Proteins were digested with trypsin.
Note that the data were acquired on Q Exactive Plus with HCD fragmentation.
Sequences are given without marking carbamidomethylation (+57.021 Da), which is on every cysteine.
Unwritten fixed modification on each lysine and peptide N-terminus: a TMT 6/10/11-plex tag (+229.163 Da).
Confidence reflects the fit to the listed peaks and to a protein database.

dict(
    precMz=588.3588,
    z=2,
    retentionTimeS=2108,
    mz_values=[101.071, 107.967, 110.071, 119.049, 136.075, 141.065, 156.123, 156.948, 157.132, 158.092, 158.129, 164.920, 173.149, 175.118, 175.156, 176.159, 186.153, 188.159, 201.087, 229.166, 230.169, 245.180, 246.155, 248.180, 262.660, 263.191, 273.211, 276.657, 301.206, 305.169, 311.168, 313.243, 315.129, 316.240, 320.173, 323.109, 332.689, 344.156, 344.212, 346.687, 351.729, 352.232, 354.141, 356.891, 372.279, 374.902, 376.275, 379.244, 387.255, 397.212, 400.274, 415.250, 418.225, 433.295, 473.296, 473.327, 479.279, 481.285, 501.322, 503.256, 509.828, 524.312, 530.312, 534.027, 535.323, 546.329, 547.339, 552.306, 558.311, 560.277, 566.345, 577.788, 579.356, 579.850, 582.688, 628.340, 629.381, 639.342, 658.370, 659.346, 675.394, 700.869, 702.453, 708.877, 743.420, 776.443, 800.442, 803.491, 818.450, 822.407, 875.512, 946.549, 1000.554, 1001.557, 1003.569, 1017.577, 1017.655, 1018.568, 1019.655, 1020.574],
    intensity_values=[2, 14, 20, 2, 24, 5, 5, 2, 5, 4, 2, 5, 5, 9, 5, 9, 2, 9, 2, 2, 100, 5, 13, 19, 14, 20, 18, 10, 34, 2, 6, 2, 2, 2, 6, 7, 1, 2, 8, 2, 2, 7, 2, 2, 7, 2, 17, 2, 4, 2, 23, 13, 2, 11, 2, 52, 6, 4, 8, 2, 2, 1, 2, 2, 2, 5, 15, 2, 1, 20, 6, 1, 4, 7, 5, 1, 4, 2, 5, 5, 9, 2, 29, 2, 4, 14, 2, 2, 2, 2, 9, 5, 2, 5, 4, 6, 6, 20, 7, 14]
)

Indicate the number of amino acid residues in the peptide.
The peptide has 7 residues.

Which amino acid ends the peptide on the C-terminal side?
That is lysine (K).

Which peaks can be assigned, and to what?
376.28 = y1+ +K, 433.30 = y2+ +G, 547.34 = y3+ +N, 675.39 = y4+ +Q, 776.44 = y5+ +T, 875.51 = y6+ +V, 301.21 = b1+ +A, 400.27 = b2+ +V, 501.32 = b3+ +T, 629.38 = b4+ +Q, 743.42 = b5+ +N, 800.44 = b6+ +G, 530.31 = y3-NH3+, 658.37 = y4-NH3+, 273.21 = a1+, 372.28 = a2+, 473.33 = a3+, 579.36 = parent-H2O++, 579.85 = parent-NH3++, 344.16 = int. TQN, 101.07 = immonium Q, 230.17 = tag ion

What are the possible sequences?
AVTQNGK
Reliability: 99%

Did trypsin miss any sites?
Count: 0.

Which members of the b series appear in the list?
b1, b2, b3, b4, b5 and b6.